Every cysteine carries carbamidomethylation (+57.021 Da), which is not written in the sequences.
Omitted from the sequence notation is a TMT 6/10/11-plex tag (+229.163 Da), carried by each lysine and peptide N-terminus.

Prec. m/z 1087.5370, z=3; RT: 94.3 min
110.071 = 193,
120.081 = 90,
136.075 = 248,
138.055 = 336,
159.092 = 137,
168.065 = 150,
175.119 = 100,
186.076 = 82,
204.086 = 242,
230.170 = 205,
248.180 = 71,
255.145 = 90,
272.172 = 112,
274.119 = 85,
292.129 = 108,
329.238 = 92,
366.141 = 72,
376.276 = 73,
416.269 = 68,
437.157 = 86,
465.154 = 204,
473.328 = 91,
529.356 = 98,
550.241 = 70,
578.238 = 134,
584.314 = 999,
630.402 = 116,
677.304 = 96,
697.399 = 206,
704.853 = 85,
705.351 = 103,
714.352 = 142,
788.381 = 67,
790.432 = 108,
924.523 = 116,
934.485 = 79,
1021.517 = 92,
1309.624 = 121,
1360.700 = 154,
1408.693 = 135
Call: VSITCSGSSSNVGNGYVSWYQLTPGSAPR 90%
Backbone bonds with an ion: 12 of 28
Source protein: Ig lamda chain variable region (A0A6B9SBT1)
Position in protein: 20-48
Taxon: Bos taurus
Fragment annotation: imm Y 136.075 | imm W 159.092 | y1 175.119 | cleaved tag 230.170 | y2-NH3 255.145 | y2 272.172 | SW internal 274.119 | YQ internal 292.129 | b1 329.238 | b2 416.269 | b3 529.356 | y6 584.314 | b4 630.402 | b5 790.432 | b7 934.485 | b8 1021.517 | b11 1309.624 | b12 1408.693

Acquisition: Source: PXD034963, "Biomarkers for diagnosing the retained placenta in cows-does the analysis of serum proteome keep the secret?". The sample comes from Bos taurus. Experimental condition: material: serum; time: 12-24 h after calving; mixed groups: retained placenta and physiologic puerperium samples plus pooled internal standard. Proteolytic enzyme: trypsin. Instrument for these spectra: Q Exactive.